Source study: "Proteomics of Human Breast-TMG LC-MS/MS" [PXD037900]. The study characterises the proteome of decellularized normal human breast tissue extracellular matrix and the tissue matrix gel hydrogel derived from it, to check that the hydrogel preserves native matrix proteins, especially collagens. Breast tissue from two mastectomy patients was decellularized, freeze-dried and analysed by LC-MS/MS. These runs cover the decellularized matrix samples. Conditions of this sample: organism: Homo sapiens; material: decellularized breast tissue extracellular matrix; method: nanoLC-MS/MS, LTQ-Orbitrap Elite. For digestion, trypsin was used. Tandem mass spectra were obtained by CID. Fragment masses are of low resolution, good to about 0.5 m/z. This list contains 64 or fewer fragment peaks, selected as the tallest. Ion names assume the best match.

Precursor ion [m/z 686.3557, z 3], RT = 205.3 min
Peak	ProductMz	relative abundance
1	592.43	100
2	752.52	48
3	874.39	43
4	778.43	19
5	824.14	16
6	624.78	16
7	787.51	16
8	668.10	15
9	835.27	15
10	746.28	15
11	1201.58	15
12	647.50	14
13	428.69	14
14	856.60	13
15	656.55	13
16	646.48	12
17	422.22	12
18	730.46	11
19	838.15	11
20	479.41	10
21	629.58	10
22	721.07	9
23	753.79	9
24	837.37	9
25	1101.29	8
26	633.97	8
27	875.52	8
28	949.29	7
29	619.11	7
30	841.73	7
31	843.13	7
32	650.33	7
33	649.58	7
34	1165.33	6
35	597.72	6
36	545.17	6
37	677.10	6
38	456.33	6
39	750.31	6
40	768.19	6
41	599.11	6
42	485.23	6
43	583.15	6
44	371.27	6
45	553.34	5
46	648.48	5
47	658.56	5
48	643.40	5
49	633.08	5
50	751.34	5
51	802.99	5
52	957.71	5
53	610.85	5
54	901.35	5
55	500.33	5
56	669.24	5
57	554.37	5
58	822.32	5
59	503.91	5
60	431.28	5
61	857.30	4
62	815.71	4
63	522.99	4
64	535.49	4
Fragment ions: y5 545.17; y6 +T 646.48; y8 +PI 856.60; y9++ +T 479.41; y11++ +PE 592.43; y12++ +Q 656.55; y14++ +DF 787.51; b4 371.27; b7 +LDF 746.28; b8 +Q 874.39; b11 +PET 1201.58; y12-H2O++ 647.50; y13-H2O++ 721.07; y14-H2O++ 778.43; b8 13C 875.52
Best candidate: AADLLDFQPETPITEAGLR
Confidence in the match: 0.99
Modifications: none; Chemical formula: C91H145N23O31; Calculated monoisotopic mass: 2056.0477 Da; Precursor error: -1.2 ppm; Bond coverage: 8 of 18; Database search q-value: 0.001; Measured neutral mass: 2056.045 Da